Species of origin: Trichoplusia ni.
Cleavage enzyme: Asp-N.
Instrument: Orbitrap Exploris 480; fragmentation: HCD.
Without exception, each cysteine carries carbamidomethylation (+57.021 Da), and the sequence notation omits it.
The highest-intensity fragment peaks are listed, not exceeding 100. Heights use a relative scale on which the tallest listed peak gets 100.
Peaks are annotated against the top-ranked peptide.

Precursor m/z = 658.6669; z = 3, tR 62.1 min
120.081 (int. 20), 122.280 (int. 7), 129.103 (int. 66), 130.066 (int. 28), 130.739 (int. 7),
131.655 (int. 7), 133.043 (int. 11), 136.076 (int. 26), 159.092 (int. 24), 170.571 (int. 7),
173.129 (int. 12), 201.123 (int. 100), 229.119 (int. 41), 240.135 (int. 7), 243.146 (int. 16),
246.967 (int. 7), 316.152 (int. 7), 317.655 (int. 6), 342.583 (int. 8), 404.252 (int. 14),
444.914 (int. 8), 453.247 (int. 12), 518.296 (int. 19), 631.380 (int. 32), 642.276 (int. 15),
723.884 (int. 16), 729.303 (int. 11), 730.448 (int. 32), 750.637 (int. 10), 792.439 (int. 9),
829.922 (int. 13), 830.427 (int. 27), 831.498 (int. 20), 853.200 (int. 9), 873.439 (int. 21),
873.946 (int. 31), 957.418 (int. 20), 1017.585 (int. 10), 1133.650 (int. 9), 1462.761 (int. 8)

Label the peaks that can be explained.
{"129.103": "y1-H2O", "130.066": "y2-NH3++", "159.092": "Imm-W", "201.123": "a2", "229.119": "b2", "243.146": "internal NK", "316.152": "b3", "404.252": "y3", "518.296": "y4", "631.380": "y5", "642.276": "internal PDKADD", "723.884": "y12++", "730.448": "y6", "829.922": "y14++", "831.498": "y7", "873.439": "y15++", "873.946": "y15++ isotope", "957.418": "b9", "1017.585": "y8"}

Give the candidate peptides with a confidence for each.
DLSPDKADDWTVINKEK
Estimated probability: 99%

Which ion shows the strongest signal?
m/z 201.123 is a2: the first 2 residues (DL), charge 1+, minus CO.